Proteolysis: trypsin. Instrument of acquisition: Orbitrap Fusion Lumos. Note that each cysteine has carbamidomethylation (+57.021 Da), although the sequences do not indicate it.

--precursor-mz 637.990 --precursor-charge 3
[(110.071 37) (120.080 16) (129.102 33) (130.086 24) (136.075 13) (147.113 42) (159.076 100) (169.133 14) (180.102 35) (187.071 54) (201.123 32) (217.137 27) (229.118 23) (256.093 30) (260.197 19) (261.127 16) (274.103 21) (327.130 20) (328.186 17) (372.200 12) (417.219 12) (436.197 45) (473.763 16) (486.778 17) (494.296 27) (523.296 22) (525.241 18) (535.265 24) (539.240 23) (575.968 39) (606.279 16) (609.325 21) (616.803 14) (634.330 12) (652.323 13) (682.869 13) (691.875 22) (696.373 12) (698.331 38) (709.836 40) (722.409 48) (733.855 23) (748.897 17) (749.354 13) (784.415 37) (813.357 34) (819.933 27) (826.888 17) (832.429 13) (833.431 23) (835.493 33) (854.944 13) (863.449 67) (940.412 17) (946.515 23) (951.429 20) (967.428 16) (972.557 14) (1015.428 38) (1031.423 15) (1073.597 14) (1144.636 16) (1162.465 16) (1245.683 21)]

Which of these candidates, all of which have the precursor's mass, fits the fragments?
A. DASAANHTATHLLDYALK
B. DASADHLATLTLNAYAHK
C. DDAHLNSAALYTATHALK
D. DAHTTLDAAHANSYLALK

Selected: A, DASAANHTATHLLDYALK. The number of matched b and y ions is 23 for A, 6 for B, 3 for C and 5 for D.

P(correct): 99%
Peak labels: 147.113 = y1 | 260.197 = y2 | 494.296 = y4 | 609.325 = y5 | 722.409 = y6 | 835.493 = y7 | 972.557 = y8 | 486.778 = y8(2+) | 1073.597 = y9 | 1144.636 = y10 | 1245.683 = y11 | 691.875 = y12(2+) | 748.897 = y13(2+) | 784.415 = y14(2+) | 819.933 = y15(2+) | 863.449 = y16(2+) | 575.968 = y16(3+) | 187.071 = b2 | 274.103 = b3 | 940.412 = b10 | 539.240 = b11(2+) | 652.323 = b13(2+) | 709.836 = b14(2+) | 826.888 = b16(2+) | 129.102 = y1-18 | 130.086 = y1-17 | 682.869 = y12-18(2+) | 854.944 = y16-17(2+) | 256.093 = b3-18 | 327.130 = b4-18 | 159.076 = a2 | 201.123 = int(LD-28) | 229.118 = int(LD) | 110.071 = Imm-H | 136.075 = Imm-Y